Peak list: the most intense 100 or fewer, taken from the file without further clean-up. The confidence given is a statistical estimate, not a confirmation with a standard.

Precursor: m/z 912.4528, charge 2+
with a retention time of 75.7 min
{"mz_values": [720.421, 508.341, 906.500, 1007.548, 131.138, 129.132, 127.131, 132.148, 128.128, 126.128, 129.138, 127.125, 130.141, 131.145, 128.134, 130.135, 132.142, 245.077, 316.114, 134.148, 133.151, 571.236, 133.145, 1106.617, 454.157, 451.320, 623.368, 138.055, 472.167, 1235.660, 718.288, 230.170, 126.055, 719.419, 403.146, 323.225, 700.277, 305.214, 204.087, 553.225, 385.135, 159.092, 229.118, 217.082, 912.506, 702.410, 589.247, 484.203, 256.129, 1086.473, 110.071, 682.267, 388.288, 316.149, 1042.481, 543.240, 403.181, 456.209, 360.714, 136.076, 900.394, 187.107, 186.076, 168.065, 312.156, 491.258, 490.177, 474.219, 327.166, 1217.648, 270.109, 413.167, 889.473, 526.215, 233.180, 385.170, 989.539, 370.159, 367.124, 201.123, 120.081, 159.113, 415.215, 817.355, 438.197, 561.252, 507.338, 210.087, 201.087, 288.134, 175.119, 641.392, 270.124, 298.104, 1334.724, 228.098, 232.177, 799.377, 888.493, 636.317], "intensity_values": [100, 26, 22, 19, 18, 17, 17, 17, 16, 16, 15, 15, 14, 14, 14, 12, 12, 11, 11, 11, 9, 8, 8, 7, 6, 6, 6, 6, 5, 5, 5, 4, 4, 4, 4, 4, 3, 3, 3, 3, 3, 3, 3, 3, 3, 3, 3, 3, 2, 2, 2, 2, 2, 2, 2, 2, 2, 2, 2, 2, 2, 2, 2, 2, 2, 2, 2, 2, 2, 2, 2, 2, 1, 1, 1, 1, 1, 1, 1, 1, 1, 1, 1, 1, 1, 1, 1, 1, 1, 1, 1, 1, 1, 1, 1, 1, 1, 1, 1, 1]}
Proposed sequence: DEASSVEVTWPDGK(tmtpro) [0.99]
Modifications: a TMTpro tag on K14
Molecular formula: C73[13C]7H123N17[15N]2O29
Theoretical neutral mass: 1822.8910 Da
Mass error: +0.0 ppm
Explained intensity: 86%
Residues the ladder does not order: D1-E2
Peak labels: 126.13 reporter, 127.13 reporter, 127.13 reporter, 128.13 reporter, 128.13 reporter, 129.13 reporter, 129.14 reporter, 130.14 reporter, 130.14 reporter, 131.14 reporter, 131.15 reporter, 132.14 reporter, 132.15 reporter, 133.15 reporter, 133.15 reporter, 134.15 reporter, 159.09 Imm-W, 159.11 int SV-CO, 187.11 int SV, 201.09 int EA, 201.12 int VT, 217.08 a2, 229.12 int VE, 245.08 b2, 270.11 int PDG, 270.12 int TW-H2O, 288.13 int TW, 298.10 b3-H2O, 305.21 tag ion, 316.11 b3, 316.15 int SVE, 385.14 b4-H2O, 403.15 b4, 403.18 int SSVE, 415.22 int SVEV, 451.32 y1, 472.17 b5-H2O, 490.18 b5, 508.34 y2, 561.25 a6, 571.24 b6-H2O, 589.25 b6, 623.37 y3, 700.28 b7-H2O, 702.41 y4-H2O, 718.29 b7, 720.42 y4, 817.36 b8, 888.49 y5-H2O, 889.47 y5-NH3, 900.39 b9-H2O, 906.50 y5, 989.54 y6-H2O, 1007.55 y6, 1086.47 b10-H2O, 1106.62 y7, 1217.65 y8-H2O, 1235.66 y8, 1334.72 y9

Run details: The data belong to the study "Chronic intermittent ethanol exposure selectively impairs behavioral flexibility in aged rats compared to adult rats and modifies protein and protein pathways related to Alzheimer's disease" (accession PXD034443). The analysed material came from Rattus norvegicus. Experimental condition: material: hippocampus; time: young adult (8 weeks old at start); tmt mix: ethanol gavage and water gavage rats; fraction: 9. The proteins underwent trypsin digestion. The experiment used Q Exactive HF as its mass spectrometer.